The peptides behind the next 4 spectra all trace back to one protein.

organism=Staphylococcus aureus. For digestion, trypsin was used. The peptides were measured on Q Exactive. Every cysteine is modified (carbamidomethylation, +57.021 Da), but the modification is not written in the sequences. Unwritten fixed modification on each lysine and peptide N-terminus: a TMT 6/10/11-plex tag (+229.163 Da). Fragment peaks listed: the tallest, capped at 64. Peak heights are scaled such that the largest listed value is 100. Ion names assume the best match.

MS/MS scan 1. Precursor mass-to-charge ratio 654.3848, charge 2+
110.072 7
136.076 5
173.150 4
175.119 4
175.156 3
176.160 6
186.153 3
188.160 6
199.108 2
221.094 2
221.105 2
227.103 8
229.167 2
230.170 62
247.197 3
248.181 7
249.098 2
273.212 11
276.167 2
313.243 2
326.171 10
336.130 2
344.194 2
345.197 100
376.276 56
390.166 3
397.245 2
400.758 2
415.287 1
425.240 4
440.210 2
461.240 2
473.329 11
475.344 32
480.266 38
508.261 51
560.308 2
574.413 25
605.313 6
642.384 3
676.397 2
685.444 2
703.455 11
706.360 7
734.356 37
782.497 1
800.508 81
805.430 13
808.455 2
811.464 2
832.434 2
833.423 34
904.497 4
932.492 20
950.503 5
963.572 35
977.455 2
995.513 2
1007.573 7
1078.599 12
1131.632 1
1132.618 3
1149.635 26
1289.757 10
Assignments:
b(1)	345.197
y(5)	800.508
tag ion	230.170
y(1)	376.276
b(2)	508.261
a(2)	480.266
b(4)	734.356
y(6)	963.572
b(5)	833.423
y(2)	475.344
y(3)	574.413
b(6)	932.492
a(5)	805.430
y(4)	703.455
int. PEV	326.171
int. PE	227.103
a(4)	706.360
b(3)	605.313
imm Y	136.076
int. PEVV	425.240
a(6)	904.497
int. YPE	390.166
y(5)^2	400.758
y(4)-18	685.444
int. PE-28	199.108
y(5)-18	782.497
Peptide call: DYPEVVK
Confidence in the match: 99%
Other possibilities: none

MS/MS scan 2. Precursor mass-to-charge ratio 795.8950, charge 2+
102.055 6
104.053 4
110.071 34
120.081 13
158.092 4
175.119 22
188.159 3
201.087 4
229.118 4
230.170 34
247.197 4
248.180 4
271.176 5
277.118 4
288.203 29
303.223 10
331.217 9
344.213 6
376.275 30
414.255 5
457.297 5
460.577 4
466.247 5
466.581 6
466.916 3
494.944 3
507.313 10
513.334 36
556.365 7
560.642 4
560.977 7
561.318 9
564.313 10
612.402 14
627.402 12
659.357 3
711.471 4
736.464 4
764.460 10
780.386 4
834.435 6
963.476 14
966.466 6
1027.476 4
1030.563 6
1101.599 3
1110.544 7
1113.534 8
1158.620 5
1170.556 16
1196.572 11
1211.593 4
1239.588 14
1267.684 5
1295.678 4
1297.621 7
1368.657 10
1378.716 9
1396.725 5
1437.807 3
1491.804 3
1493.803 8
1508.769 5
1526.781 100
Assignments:
tag ion	230.170
y(2)	288.203
y(1)	175.119
b(8)-64	1239.588
b(6)-64	963.476
imm F	120.081
y(9)-64	1196.572
a(1)	303.223
y(4)	564.313
b(3)-64	561.318
b(1)	331.217
y(8)	1113.534
b(7)-64	1110.544
y(7)	966.466
imm E	102.055
b(5)-64	834.435
y(2)-17	271.176
b(2)-64	414.255
y(1)-17	158.092
y(6)	780.386
b(6)	1027.476
imm M	104.053
Peptide call: TM(+15.99)FWSEFEIR
Confidence in the match: 99%
Other possibilities: none

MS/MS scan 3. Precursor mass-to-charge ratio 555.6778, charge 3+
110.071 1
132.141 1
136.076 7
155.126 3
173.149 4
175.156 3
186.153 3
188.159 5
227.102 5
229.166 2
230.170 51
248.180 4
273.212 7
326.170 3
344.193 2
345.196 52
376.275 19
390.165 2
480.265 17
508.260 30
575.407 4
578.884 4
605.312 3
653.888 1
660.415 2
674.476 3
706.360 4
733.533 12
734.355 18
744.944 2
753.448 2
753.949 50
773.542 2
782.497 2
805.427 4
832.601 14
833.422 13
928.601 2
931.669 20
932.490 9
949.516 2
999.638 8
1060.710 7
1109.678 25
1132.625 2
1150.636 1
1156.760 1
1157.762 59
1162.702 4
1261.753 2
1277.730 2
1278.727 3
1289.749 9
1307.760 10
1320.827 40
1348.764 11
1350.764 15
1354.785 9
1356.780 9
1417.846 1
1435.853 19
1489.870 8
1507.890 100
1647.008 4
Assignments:
y(6)	1157.762
b(1)	345.196
tag ion	230.170
y(7)	1320.827
b(2)	508.260
y(4)	931.669
y(1)	376.275
b(4)	734.355
a(2)	480.265
y(3)	832.601
b(5)	833.422
y(2)	733.533
b(6)	932.490
b(7)	1289.749
imm Y	136.076
y(5)	1060.710
int. PE	227.102
a(4)	706.360
a(5)	805.427
int. PEV	326.170
b(3)	605.312
int. PEVVK	782.497
a(7)	1261.753
int. YPE	390.165
Peptide call: DYPEVVKK
Confidence in the match: 99%
Other possibilities: none

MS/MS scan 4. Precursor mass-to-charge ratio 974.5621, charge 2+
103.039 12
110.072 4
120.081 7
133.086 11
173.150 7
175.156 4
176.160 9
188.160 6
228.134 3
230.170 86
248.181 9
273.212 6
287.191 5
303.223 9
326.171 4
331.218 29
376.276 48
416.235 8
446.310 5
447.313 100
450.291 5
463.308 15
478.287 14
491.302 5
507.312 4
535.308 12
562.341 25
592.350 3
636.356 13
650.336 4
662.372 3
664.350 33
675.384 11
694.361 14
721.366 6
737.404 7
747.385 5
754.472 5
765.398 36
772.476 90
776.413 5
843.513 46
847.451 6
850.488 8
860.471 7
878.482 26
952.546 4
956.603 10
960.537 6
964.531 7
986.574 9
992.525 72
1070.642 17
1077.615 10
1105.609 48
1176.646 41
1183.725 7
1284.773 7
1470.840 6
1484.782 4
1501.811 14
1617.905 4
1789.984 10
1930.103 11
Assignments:
y(2)	447.313
y(5)	772.476
tag ion	230.170
b(7)	992.525
y(1)	376.276
b(8)	1105.609
y(6)	843.513
b(9)	1176.646
b(5)	765.398
b(4)	664.350
b(1)	331.218
b(6)	878.482
y(3)	562.341
y(8)	1070.642
b(12)	1501.811
b(2)	478.287
a(4)	636.356
b(3)	535.308
a(8)	1077.615
y(7)	956.603
a(1)	303.223
a(6)	850.488
a(7)	964.531
y(10)	1284.773
y(9)	1183.725
imm F	120.081
b(6)-18	860.471
a(5)	737.404
y(12)	1470.840
a(2)	450.291
b(5)-18	747.385
y(5)-18	754.472
y(13)	1617.905
int. PID	326.171
a(3)	507.312
b(12)-17	1484.782
int. LN	228.134
Peptide call: TFGETLNIAPIDAK
Confidence in the match: 99%
Other possibilities: none

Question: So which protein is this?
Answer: Uncharacterized hydrolase SAV2581 (SAV2581, Q99R57).

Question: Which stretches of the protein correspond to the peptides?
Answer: DYPEVVK (115-121), DYPEVVKK (115-122), TFGETLNIAPIDAK (162-175), TMFWSEFEIR (194-203).

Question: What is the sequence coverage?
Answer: The peptides include 32 of the 276 residues of the protein (12%).